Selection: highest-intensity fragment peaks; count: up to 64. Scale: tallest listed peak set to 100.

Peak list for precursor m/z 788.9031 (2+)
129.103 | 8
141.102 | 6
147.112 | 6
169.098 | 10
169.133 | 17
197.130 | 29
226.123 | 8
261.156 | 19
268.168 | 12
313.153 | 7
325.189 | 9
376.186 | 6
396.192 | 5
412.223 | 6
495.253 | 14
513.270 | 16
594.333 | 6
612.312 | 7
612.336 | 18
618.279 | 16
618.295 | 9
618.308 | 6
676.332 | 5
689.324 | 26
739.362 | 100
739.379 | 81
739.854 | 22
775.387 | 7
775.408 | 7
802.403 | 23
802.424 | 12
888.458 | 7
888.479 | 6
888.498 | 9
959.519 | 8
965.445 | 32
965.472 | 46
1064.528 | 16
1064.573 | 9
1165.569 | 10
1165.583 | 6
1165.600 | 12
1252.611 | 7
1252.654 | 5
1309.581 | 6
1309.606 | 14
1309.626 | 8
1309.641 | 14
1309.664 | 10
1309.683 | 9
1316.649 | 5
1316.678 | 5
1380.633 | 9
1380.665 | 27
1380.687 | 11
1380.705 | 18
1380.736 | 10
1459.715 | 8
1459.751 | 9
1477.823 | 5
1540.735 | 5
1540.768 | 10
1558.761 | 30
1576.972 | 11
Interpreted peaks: y1 = 147.11, y2 = 261.16, y3 = 376.19, y5 = 618.28, y6 = 689.32, y7 = 802.40, y8 = 965.47, y9 = 1064.53, y10 = 1165.58, y11 = 1252.61, y12 = 1309.64, y13 = 1380.67, y14(2+) = 739.36, b2 = 197.13, b3 = 268.17, b4 = 325.19, b5 = 412.22, b6 = 513.27, b7 = 612.34, b8 = 775.41, b9 = 888.48, b10 = 959.52, b13 = 1316.65, y1-H2O = 129.10, y11-NH3(2+) = 618.30, y14-H2O = 1459.72, b6-H2O = 495.25, b7-H2O = 594.33, a2 = 169.13, int PA-CO = 141.10, int PA = 169.10, int PAGS = 313.15
Top candidate: VPAGSTVYLANQDNK (prob. 99%)
Molecular formula: C68H109N19O24 | Intensity explained: 56% | Backbone bonds with an ion: 13 of 14

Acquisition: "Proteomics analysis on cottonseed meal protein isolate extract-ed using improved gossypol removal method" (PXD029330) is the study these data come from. Sample organism: Gossypium hirsutum. Experimental condition: material: cottonseed meal protein isolate; treatment: gossypol removal (phosphoric acid in ethanol). The digestion used trypsin. MS/MS acquired on TripleTOF 6600.